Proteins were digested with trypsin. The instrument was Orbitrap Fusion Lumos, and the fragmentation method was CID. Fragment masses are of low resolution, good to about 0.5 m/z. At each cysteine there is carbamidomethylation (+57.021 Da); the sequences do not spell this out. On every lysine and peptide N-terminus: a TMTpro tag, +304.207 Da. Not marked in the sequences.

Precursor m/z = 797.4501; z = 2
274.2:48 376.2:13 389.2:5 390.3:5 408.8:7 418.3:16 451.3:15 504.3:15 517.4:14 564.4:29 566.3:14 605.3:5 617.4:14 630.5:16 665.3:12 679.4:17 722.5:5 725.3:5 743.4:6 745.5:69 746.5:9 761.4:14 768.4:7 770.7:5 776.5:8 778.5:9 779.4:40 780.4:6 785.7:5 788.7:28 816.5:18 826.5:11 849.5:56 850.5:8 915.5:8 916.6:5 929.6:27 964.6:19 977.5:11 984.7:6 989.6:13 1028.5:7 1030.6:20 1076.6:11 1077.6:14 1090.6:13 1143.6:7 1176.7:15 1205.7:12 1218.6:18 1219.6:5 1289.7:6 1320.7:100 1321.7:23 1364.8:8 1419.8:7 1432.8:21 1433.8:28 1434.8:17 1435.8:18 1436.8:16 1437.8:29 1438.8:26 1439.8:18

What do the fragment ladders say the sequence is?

Charge 2+ and m/z 797.4501 put the neutral mass of the precursor at 1592.886 Da.

Here is the y series, read from the C-terminus and starting from water plus a proton (19.018):
y2 274.2: +255.2 = a gap (could be R + V, in either order)
y3 389.2: +115.0 = D
y5 665.3: +276.1 = a gap (could be E + F, or E + M(+15.99), or L/I + Y, in either order)
y6 778.5: +113.2 = L/I
y7 849.5: +71.0 = A
y8 977.5: +128.0 = Q
y9 1090.6: +113.1 = L/I
y10 1218.6: +128.0 = Q
MH+ - last y ion: 375.3 = A with the terminal +304.21

b ladder, starting at 1.007 for a proton, read from the N-terminus:
b1 376.2: +375.2 = A with the terminal +304.21
b2 504.3: +128.1 = Q
b3 617.4: +113.1 = L/I
b4 745.5: +128.1 = Q
b5 816.5: +71.0 = A
b6 929.6: +113.1 = L/I
b7 1076.6: +147.0 = F
b8 1205.7: +129.1 = E
b9 1320.7: +115.0 = D
b10 1419.8: +99.1 = V
From the last b ion to the whole peptide (MH+ - H2O): 156.1 = R

The spectrum matches AQLQALFEDVR, whose calculated mass is 1592.885 Da. Note that the steps do not separate L from I.

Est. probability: 0.99
Peak identities: 274.2 -> y2 | 389.2 -> y3 | 665.3 -> y5 | 778.5 -> y6 | 849.5 -> y7 | 977.5 -> y8 | 1090.6 -> y9 | 1218.6 -> y10 | 376.2 -> b1 | 504.3 -> b2 | 617.4 -> b3 | 745.5 -> b4 | 816.5 -> b5 | 929.6 -> b6 | 1076.6 -> b7 | 1205.7 -> b8 | 1320.7 -> b9 | 1419.8 -> b10 | 761.4 -> y6-NH3 | 788.7 -> precursor-H2O(2+) | 746.5 -> b4 13C | 850.5 -> y7 13C | 1219.6 -> y10 13C | 1321.7 -> b9 13C